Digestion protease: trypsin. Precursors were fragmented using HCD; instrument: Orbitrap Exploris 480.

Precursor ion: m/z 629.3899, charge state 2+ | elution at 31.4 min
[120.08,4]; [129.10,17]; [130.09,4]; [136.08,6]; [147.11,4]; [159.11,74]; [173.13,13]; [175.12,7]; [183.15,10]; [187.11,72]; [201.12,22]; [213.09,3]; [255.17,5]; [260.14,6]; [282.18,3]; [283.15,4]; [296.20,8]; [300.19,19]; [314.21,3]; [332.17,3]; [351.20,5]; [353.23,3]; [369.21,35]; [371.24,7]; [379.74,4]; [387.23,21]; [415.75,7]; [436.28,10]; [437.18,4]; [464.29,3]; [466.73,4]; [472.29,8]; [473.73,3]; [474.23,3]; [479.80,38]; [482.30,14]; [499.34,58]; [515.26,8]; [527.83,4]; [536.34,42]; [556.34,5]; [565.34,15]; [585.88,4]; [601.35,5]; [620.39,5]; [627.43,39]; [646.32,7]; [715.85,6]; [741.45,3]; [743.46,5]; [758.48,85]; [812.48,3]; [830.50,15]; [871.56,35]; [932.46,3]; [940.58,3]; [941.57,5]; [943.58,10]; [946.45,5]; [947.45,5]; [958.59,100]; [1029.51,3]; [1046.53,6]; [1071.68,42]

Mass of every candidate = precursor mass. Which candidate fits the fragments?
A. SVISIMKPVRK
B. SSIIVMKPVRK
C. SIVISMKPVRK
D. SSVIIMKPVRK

Final answer: A, SVISIMKPVRK. b and y ions matched to peaks: 16 for A, 7 for B, 11 for C and 10 for D.

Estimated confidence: confident
Annotation: 129.10 y1-H2O; 130.09 y1-NH3; 147.11 y1; 159.11 a2; 173.13 IS-CO internal; 187.11 b2; 201.12 IS internal; 260.14 MK internal; 282.18 b3-H2O; 296.20 ISI-H2O internal; 300.19 b3; 314.21 ISI internal; 332.17 SIM internal; 353.23 PVR internal; 369.21 b4-H2O; 379.74 y6^2+; 387.23 b4; 436.28 y7^2+; 479.80 y8^2+; 482.30 b5-H2O; 499.34 y4; 536.34 y9^2+; 556.34 b10^2+; 585.88 y10^2+; 620.39 prec-H2O^2+; 627.43 y5; 741.45 y6-NH3; 758.48 y6; 871.56 y7; 940.58 y8-H2O; 941.57 y8-NH3; 958.59 y8; 1071.68 y9